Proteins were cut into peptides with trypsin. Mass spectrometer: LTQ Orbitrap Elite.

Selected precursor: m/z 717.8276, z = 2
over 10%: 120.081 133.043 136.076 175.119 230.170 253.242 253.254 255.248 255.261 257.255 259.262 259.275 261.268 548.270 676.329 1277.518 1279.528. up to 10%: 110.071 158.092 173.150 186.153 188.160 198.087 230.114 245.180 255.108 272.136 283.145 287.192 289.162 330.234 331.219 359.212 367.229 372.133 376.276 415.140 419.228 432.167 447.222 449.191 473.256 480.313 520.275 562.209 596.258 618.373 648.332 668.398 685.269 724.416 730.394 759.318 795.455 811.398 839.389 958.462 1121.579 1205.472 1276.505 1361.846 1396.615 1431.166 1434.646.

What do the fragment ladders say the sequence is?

A precursor at m/z 717.8276 with charge 2+ means a neutral mass of 1433.641 Da.

y series, C-terminal end first, starting from the mass of water plus a proton (19.018):
y1 175.119: +156.101 = R
y2 289.162: +114.043 = N
y3 449.191: +160.029 = C(+57.02)
y4 596.258: +147.067 = F
y5 759.318: +163.060 = Y
Step from the last y ion to MH+: 675.33 = an unresolved gap

The b-ion series, read from the N-terminus, with a start of 1.007 (one proton):
b1 287.192: +286.185 = G with the terminal +229.16
b2 447.222: +160.030 = C(+57.02)
b3 548.270: +101.048 = T
b4 676.329: +128.059 = Q
b5 839.389: +163.060 = Y

(+229.16)-GC(+57.02)TQYFC(+57.02)NR matches; calculated mass 1433.638 Da.

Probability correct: 99%
Peak identities: imm. F at 120.081 | imm. C(cam) at 133.043 | imm. Y at 136.076 | y1-NH3 at 158.092 | y1 at 175.119 | cleaved tag at 230.170 | y2-NH3 at 272.136 | b1 at 287.192 | y2 at 289.162 | a2 at 419.228 | y3-NH3 at 432.167 | b2 at 447.222 | y3 at 449.191 | a3 at 520.275 | b3 at 548.270 | y4 at 596.258 | a4 at 648.332 | b4 at 676.329 | y5 at 759.318 | a5 at 811.398 | b5 at 839.389 | prec at 1434.646